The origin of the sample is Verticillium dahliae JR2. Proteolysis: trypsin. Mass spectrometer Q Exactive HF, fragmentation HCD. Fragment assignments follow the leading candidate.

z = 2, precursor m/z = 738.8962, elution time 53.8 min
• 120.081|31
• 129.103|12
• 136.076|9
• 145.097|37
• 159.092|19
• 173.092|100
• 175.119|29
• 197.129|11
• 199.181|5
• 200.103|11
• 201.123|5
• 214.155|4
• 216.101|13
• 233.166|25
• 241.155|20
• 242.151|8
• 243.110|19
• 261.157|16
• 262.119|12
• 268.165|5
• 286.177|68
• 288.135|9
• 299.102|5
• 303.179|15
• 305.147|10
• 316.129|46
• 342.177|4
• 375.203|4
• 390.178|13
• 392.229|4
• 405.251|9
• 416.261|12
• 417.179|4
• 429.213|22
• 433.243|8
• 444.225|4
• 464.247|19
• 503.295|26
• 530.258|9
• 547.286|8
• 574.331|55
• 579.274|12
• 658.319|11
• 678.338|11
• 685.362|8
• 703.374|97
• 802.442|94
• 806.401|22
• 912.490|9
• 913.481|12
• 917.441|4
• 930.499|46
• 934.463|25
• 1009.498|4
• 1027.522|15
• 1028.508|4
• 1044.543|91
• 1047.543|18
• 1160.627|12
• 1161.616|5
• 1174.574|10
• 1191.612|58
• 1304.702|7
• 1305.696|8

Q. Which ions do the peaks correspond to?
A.
y1	175.119
y2	303.179
y3	416.261
y4	503.295
y5	574.331
y6	703.374
y7	802.442
y8	930.499
y9	1044.543
y10	1191.612
y11	1304.702
b2	173.092
b3	286.177
b4	433.243
b5	547.286
y6-H2O	685.362
y8-H2O	912.490
y8-NH3	913.481
y9-NH3	1027.522
y10-NH3	1174.574
b3-H2O	268.165
b5-NH3	530.258
b6-NH3	658.319
a2	145.097
a4	405.251
int SL	201.123
int LQ-CO	214.155
int LQ	242.151
int NQ	243.110
int FN	262.119
int NQV	342.177
int LFN	375.203
int FNQ	390.178
Imm-F	120.081
y11 13C	1305.696

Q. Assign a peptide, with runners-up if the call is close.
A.
- TALFNQVEASLQR (99%)

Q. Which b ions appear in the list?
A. b2, b3, b4 and b5.

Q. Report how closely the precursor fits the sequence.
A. The computed m/z is 738.8939; the error is therefore +3.1 ppm.